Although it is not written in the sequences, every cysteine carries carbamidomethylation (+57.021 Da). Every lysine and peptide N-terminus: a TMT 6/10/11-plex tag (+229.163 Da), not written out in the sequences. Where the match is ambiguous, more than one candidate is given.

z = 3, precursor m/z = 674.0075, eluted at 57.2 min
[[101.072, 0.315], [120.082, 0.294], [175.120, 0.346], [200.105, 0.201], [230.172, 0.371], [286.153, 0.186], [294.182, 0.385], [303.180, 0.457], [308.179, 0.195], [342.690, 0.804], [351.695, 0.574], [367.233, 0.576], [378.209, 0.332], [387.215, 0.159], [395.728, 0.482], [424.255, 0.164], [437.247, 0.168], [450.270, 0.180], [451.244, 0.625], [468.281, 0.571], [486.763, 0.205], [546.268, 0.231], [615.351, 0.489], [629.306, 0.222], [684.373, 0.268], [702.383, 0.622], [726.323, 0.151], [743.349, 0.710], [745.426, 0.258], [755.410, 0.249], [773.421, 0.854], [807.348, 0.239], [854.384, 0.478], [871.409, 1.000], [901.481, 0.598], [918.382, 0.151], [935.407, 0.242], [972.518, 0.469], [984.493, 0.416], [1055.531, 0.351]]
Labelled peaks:
- 175.12: y1
- 303.18: y2
- 546.27: y4
- 807.35: y6
- 935.41: y7
- 367.23: b1
- 468.28: b2
- 615.35: b3
- 308.18: b3++
- 702.38: b4
- 351.70: b4++
- 773.42: b5
- 387.22: b5++
- 901.48: b6
- 451.24: b6++
- 972.52: b7
- 486.76: b7++
- 286.15: y2-NH3
- 629.31: y5-CH4SO
- 743.35: y6-CH4SO
- 871.41: y7-CH4SO
- 918.38: y7-NH3
- 984.49: y8-CH4SO
- 1055.53: y9-CH4SO
- 450.27: b2-H2O
- 684.37: b4-H2O
- 342.69: b4-H2O++
- 755.41: b5-H2O
- 378.21: b5-H2O++
- 745.43: a5
- 200.11: int AQ
- 101.07: imm(Q)
- 120.08: imm(F)
- 230.17: intact tag
Call: HTFSAQAIQNM[Oxidation]NEQR (confidence 99%)
PTMs: oxidation on M11; Elemental formula: C81[13C]4H135N26[15N]O28S; Theoretical neutral mass: 2018.9795 Da; Share of listed intensity explained: 88%; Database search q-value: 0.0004; Observed mass: 2019.001 Da; Residues whose order the peaks leave open: N10-M11, N12-E13

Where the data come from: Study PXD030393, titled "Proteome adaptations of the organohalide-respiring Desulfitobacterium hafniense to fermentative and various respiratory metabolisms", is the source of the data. The sample under study is from Desulfitobacterium hafniense DCB-2. Protease: trypsin. MS instrument: Orbitrap Fusion Lumos | fragmentation: HCD.